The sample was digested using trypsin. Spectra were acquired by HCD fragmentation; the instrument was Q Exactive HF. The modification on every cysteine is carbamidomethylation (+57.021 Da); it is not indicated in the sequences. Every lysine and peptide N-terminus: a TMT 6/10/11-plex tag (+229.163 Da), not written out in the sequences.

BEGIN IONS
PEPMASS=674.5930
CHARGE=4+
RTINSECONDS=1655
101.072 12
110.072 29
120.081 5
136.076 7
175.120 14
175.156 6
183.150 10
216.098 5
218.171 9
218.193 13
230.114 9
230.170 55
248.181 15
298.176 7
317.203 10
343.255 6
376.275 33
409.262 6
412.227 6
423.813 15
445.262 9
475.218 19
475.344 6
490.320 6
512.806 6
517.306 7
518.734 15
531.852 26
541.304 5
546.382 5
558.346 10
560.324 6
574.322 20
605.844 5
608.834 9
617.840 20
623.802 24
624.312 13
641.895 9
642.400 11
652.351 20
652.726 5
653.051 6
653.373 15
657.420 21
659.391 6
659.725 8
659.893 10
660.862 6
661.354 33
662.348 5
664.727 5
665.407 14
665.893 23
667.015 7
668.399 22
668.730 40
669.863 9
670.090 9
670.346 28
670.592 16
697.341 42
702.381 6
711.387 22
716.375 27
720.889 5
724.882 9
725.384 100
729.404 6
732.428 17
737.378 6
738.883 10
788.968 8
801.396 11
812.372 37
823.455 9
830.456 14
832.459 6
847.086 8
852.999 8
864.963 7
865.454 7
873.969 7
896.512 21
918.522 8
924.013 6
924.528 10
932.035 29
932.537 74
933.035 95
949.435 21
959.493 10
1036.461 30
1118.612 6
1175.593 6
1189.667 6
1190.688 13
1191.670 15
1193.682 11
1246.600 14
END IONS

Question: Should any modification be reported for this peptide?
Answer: No, there is none to report.

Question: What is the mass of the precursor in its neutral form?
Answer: 2694.343 Da, where the mass equals 4 times (m/z − 1.00728).

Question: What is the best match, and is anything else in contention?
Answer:
  KTEESNSSQPLSHDGGFFNR [99%]

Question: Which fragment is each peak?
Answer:
175.120  y1+
697.341  y6+
812.372  y7+
949.435  y8+
475.218  y8++
1036.461  y9+
518.734  y9++
1246.600  y11+
623.802  y11++
409.262  b3++
517.306  b5++
574.322  b6++
617.840  b7++
661.354  b8++
725.384  b9++
830.456  b11++
873.969  b12++
667.015  b14+++
608.834  b7-H2O++
652.351  b8-H2O++
716.375  b9-H2O++
864.963  b12-H2O++
865.454  b12-NH3++
670.090  precursor-H2O++++
298.176  int(PLS)
101.072  Q immonium
110.072  H immonium
120.081  F immonium
230.170  tag ion
670.346  precursor-H2O++++ 13C
670.592  precursor-H2O++++ 13C2

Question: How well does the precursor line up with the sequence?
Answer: The theoretical value, m/z 674.5924, yields a relative error of +0.9 ppm.

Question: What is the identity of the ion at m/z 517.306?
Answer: m/z 517.306 corresponds to b5++, i.e. the first 5 residues (KTEES), charge 2+.